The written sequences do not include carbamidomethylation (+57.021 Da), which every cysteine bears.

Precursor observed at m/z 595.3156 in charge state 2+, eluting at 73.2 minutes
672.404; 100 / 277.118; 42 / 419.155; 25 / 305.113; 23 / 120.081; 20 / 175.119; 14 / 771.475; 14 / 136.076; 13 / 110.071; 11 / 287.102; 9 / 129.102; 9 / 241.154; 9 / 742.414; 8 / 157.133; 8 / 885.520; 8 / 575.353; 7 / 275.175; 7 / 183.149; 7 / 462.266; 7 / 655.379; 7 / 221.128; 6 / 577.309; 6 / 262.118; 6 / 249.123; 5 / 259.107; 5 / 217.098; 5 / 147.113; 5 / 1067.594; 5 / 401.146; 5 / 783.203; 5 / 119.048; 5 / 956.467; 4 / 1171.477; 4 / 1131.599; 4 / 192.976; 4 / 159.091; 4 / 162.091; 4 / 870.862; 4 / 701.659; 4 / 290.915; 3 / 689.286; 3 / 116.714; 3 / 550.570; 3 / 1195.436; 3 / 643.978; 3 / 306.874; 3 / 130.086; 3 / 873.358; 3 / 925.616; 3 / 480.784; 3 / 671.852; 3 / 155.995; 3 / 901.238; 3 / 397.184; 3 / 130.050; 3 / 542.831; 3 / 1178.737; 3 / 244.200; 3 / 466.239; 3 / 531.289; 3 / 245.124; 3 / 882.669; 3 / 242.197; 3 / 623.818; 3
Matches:
* [Acetyl]-DFNVPLSISR, very high, 99%
PTMs: acetylation on the N-terminus
Calculated monoisotopic mass: 1188.6139 Da
Intensity explained: 57%
Bonds covered: 6 of 9
Taxon: Homo sapiens
Observed mass: 1188.617 Da
Assignments: 175.12 is y1; 462.27 is y4; 575.35 is y5; 672.40 is y6; 771.48 is y7; 885.52 is y8; 305.11 is b2; 419.16 is b3; 245.12 is y2-NH3; 655.38 is y6-NH3; 287.10 is b2-H2O; 401.15 is b3-H2O; 130.05 is a1; 277.12 is a2; 262.12 is int. FN; 120.08 is F immonium

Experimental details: Species: Homo sapiens. Enzyme used for proteolysis: trypsin. Fragmented using HCD.